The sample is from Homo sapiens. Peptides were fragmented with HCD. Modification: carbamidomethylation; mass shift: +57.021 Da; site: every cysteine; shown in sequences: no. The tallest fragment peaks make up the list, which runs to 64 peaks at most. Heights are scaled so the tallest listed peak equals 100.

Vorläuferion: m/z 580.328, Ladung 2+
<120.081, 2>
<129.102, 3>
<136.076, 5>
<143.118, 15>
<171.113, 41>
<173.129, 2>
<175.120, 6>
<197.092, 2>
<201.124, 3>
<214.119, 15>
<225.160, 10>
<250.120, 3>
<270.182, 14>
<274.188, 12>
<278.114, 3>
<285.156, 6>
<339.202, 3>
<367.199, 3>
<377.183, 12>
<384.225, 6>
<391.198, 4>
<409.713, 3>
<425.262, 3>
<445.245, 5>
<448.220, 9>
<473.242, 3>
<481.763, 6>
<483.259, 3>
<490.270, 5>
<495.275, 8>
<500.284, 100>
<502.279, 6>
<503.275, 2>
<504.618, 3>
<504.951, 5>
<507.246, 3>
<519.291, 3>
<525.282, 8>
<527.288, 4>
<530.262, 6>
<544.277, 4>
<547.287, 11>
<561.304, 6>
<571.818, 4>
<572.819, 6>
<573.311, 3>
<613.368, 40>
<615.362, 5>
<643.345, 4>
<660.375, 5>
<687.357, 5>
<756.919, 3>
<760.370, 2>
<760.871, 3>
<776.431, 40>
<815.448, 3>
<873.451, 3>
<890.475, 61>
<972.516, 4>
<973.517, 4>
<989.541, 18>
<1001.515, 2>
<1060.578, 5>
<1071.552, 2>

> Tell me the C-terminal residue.
R = arginine.

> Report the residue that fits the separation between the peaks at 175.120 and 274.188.
The spacing comes out at 99.068. That corresponds to valine (V), residue mass 99.068.

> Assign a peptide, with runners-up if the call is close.
VAVNYIPEVR
Conf.: almost certain

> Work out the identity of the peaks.
500.284 (y4), 890.475 (y7), 171.113 (b2), 613.368 (y5), 776.431 (y6), 989.541 (y8), 143.118 (a2), 214.119 (int VN), 270.182 (b3), 274.188 (y2), 377.183 (int VNY), 547.287 (b5), 448.220 (int AVNY), 495.275 (y8^2), 530.262 (b5-NH3), 384.225 (b4), 175.120 (y1), 285.156 (int AVN), 660.375 (b6), 1060.578 (y9), 136.076 (immonium Y), 490.270 (int VNYI), 571.818 (p-NH3^2), 391.198 (int NYI), 643.345 (b6-NH3), 973.517 (y8-NH3 isotope), 972.516 (y8-NH3), 519.291 (a5), 250.120 (int NY-CO), 367.199 (b4-NH3), 278.114 (int NY), 483.259 (y4-NH3), 873.451 (y7-NH3)

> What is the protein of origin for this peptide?
Dynactin subunit 4 (DCTN4, Q9UJW0), residues 301 to 310.